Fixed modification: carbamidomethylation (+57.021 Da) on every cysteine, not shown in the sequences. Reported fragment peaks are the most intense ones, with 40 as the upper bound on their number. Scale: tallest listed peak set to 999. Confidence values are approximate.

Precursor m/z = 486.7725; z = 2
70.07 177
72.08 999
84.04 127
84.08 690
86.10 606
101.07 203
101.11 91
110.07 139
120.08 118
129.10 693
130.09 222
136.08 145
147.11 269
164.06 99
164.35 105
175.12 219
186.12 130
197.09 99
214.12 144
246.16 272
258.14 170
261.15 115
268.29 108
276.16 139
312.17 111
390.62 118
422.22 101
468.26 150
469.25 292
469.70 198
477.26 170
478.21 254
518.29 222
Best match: VNQLLEEK
Confidence in the match: 0.98
Lower-ranked matches: none found
Modifications: none; Mass error: +1.7 ppm; Bonds covered: 4 of 7; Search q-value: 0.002; Protein match: Permease IIC component (BATR1942_17245, A0ABM5M2N8); Precursor neutral mass: 971.530 Da; Residues whose order the peaks leave open: V1-N2, Q3-L4, L5-E6
Marked peaks: [(147.11, "y1"), (276.16, "y2"), (518.29, "y4"), (214.12, "b2"), (129.10, "y1-H2O"), (130.09, "y1-NH3"), (258.14, "y2-H2O"), (197.09, "b2-NH3"), (186.12, "a2"), (72.08, "immonium V"), (84.04, "immonium E-H2O"), (84.08, "immonium K-NH3"), (86.10, "immonium L/I"), (101.07, "immonium Q"), (101.11, "immonium K")]

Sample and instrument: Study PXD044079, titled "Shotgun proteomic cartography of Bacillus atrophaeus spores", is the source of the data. This one is from Bacillus atrophaeus ATCC 9372. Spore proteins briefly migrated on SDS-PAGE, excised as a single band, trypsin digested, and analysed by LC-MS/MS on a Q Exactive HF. The sample: strain: ATCC 9372; material: spores; extract: SDS-PAGE single band, trypsin digest. Proteolysis: trypsin. Instrument = Q Exactive HF.